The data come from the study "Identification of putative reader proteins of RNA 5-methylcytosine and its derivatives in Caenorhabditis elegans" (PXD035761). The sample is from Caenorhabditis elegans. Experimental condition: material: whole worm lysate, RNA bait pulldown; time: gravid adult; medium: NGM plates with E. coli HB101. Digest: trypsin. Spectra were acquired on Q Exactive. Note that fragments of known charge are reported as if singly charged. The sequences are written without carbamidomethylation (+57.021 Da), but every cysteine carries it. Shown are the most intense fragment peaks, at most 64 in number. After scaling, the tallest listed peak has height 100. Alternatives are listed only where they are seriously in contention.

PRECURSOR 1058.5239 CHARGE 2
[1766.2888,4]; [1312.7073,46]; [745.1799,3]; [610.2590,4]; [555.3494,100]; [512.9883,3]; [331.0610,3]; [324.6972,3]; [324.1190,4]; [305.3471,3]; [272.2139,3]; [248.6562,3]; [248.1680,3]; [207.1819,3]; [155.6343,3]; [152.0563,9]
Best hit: DSPAGTSSTPGSSSSAALPPLTK 0.60
Measured neutral mass: 2115.033 Da
Ion assignments:
555.3494 y_5
1312.7073 y_14